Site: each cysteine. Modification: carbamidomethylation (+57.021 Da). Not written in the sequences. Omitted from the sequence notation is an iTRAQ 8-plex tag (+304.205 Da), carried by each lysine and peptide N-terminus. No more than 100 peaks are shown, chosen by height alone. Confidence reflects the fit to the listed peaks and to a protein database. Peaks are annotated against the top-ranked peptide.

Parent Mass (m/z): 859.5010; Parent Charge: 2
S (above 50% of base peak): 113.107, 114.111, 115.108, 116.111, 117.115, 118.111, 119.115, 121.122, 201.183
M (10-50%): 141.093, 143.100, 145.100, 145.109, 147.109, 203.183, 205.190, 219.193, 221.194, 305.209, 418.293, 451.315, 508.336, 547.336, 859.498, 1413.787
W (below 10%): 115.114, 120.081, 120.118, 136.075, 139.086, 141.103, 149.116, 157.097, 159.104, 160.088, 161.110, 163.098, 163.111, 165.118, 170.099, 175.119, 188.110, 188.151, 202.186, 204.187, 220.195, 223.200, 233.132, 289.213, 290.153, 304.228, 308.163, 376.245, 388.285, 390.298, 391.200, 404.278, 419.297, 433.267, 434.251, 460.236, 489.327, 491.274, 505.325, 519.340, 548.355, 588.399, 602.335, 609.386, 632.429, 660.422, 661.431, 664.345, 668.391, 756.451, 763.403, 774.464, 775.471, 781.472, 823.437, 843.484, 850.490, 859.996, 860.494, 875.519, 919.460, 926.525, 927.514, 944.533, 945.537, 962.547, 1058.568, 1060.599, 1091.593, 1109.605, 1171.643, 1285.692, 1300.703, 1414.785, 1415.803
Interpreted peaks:
113.107  tag reporter
114.111  tag reporter
115.108  tag reporter
115.114  tag reporter
116.111  tag reporter
117.115  tag reporter
118.111  tag reporter
119.115  tag reporter
120.118  tag reporter
121.122  tag reporter
305.209  intact tag
390.298  a1
418.293  b1
419.297  b1 isotope
451.315  y1
508.336  y2
519.340  a2
547.336  b2
609.386  y3
632.429  a3
660.422  b3
661.431  b3 isotope
756.451  y4
774.464  b4
775.471  b4 isotope
843.484  y5
850.490  precursor-H2O++
859.498  precursor++
859.996  precursor++ isotope
860.494  precursor++ 2nd isotope
875.519  b5
926.525  y6-H2O
927.514  y6-NH3
944.533  y6
945.537  y6 isotope
962.547  b6
1058.568  y7
1091.593  b7-H2O
1109.605  b7
1171.643  y8
1300.703  y9
Hits: {"LELNTSFTGK": "near certain"}
Modifications: only the fixed ones
Calculated mass: 1716.9872 Da
Intensity explained: 64%
Bonds covered: 9 of 9
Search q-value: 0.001
From protein: Porin type major outer membrane protein (MAE_10010, B0JRS3)
Position in protein: 186-195
Observed mass: 1716.987 Da

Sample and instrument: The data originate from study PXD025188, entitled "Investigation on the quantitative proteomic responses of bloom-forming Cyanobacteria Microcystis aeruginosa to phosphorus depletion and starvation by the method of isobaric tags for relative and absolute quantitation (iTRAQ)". The sample material stems from Microcystis aeruginosa. The proteins were cleaved with trypsin. The fragmentation method was HCD, and the measurements were made on Q Exactive HF.